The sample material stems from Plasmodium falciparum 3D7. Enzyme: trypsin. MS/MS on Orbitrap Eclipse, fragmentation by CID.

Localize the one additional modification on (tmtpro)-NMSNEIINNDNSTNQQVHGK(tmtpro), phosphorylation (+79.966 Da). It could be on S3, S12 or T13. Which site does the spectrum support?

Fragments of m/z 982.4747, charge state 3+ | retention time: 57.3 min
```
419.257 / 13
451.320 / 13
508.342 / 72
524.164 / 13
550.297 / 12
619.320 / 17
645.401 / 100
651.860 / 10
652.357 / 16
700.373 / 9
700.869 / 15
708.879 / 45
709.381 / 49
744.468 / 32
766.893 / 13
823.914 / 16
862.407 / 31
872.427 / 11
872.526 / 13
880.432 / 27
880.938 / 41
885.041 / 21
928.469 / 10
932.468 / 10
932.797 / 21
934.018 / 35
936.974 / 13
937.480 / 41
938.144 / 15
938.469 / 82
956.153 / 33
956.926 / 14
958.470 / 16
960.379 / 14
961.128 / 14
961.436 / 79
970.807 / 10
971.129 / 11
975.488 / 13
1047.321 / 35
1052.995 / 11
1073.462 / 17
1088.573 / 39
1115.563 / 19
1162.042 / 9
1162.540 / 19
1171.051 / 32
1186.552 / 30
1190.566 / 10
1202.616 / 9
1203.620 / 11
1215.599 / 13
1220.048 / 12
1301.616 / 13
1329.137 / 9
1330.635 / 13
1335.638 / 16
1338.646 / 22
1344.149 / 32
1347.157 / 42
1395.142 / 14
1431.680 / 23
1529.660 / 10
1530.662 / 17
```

S3 is the site: (tmtpro)-NMS(ph)NEIINNDNSTNQQVHGK(tmtpro). The ion evidence from y10^2 at 708.879, b6 at 1073.462 and b7 at 1186.552 matches a modified S3 and not a modification on S12. Ion(s) y10^2 at 708.879, b6 at 1073.462 and b7 at 1186.552: match for S3, no match for T13.

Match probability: 0.99
Interpreted peaks: 419.257: b1 | 451.320: y1 | 508.342: y2 | 550.297: b2 | 619.320: b3-98 | 645.401: y3 | 651.860: y9^2 | 652.357: y9^2+i | 700.373: y10-17^2 | 700.869: y10-17^2+i | 708.879: y10^2 | 709.381: y10^2+i | 744.468: y4 | 862.407: b5-98 | 872.526: y5 | 880.432: y13^2 | 880.938: y13^2+i | 928.469: y14-17^2 | 936.974: y14^2 | 960.379: b5 | 975.488: b6-98 | 1073.462: b6 | 1088.573: b7-98 | 1186.552: b7 | 1202.616: b8-98 | 1203.620: b8-98+i | 1431.680: b10-98 | 1529.660: b10 | 1530.662: b10+i